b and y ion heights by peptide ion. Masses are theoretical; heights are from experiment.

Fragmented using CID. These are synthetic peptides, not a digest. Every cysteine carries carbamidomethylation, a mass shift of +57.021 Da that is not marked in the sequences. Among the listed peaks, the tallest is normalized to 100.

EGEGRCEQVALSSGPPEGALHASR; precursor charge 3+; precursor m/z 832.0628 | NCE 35
262.151 2 y2
333.188 6 y3
356.198 2 y7 2+
409.659 1 b7 2+
469.246 13 y9 2+
470.247 14 y4
473.688 5 b8 2+
517.773 100 y10 2+
523.222 6 b9 2+
529.237 2 b5
546.283 17 y11 2+
558.741 22 b10 2+
583.331 9 y5
589.799 9 y12 2+
615.283 16 b11 2+
633.315 18 y13 2+
654.368 4 y6
658.799 7 b12 2+
689.267 2 b6
689.857 11 y14 2+
702.315 3 b13 2+
711.390 20 y7
725.376 13 y15 2+
730.825 5 b14 2+
774.910 4 y16 2+
779.352 9 b15 2+
818.310 6 b7
840.432 6 y8
892.399 3 b17 2+
920.910 2 b18 2+
937.485 34 y9
946.368 6 b8
956.429 2 b19 2+
983.476 1 y19 2+
1012.971 5 b20 2+
1034.538 75 y10
1045.437 13 b9
1061.526 1 y20 2+
1081.500 19 b21 2+
1090.037 2 y21 2+
1091.559 35 y11
1116.474 21 b10
1160.535 8 b23 2+
1178.591 21 y12
1229.558 16 b11
1265.623 19 y13
1316.590 6 b12
1378.707 4 y14
1403.622 9 b13
1449.745 2 y15
1460.643 24 b14

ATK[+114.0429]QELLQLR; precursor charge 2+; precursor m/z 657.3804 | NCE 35
288.203 21 y2
321.719 2 y5 2+
336.669 2 b5 2+
415.230 19 b3
416.262 57 y3
513.783 1 b8 2+
529.346 51 y4
543.289 10 b4
570.325 1 b9 2+
571.338 100 y8 2+
621.862 18 y9 2+
642.430 31 y5
672.331 5 b5
771.472 47 y6
785.415 16 b6
898.499 25 b7
899.531 70 y7
1026.558 14 b8
1139.642 13 b9
1141.669 3 y8

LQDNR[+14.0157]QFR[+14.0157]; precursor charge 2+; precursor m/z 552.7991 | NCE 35
189.135 6 y1
242.150 3 b2
317.693 1 y4 2+
336.203 4 y2
357.177 2 b3
374.714 100 y5 2+
432.228 10 y6 2+
464.262 9 y3
496.257 2 y7 2+
641.337 1 b5
769.395 3 b6
863.448 1 y6
916.464 10 b7

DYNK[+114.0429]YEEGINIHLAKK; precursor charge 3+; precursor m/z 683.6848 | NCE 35
275.208 2 y2
279.098 7 b2
346.245 4 y3
355.240 2 y6 2+
393.140 4 b3
412.261 7 y7 2+
459.329 7 y4
468.803 2 y8 2+
497.314 24 y9 2+
561.835 17 y10 2+
596.388 13 y5
626.356 22 y11 2+
635.278 15 b4
707.888 72 y12 2+
727.333 2 b11 2+
795.863 4 b12 2+
798.342 7 b5
823.515 13 y7
828.957 24 y13 2+
852.405 7 b13 2+
885.979 100 y14 2+
887.923 11 b14 2+
927.384 4 b6
951.971 17 b15 2+
993.620 4 y9
1056.427 4 b7
1113.448 2 b8
1226.532 2 b9

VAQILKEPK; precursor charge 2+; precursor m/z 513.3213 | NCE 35
171.113 7 b2
244.166 78 y2
299.171 29 b3
373.208 16 y3
412.255 16 b4
428.269 55 y7 2+
440.269 3 b8 2+
463.787 59 y8 2+
501.303 27 y4
525.340 20 b5
614.387 46 y5
653.434 8 b6
727.471 41 y6
782.477 100 b7
855.530 14 y7
879.530 3 b8
926.567 2 y8

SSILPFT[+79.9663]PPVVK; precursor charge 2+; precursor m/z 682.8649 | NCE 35
288.155 14 b3
401.239 20 b4
482.749 26 y8 2+
498.292 3 b5
539.355 50 y5
595.833 6 y10 2+
639.349 17 y11 2+
645.361 7 b6
720.369 4 y6
826.375 2 b7
867.438 3 y7
964.490 100 y8
1077.574 7 y9
1218.617 3 b11

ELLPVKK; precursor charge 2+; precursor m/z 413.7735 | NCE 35
147.113 6 y1
236.168 3 y4 2+
243.134 28 b2
275.208 5 y2
292.710 6 y5 2+
349.252 18 y6 2+
356.218 11 b3
374.276 2 y3
453.271 7 b4
471.329 100 y4
552.339 1 b5
584.413 49 y5
680.434 7 b6

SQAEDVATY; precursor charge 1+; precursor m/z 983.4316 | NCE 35
287.135 1 b3
416.178 4 b4
531.205 14 b5
568.261 4 y5
630.273 60 b6
697.304 4 y6
701.310 66 b7
768.341 8 y7
802.358 100 b8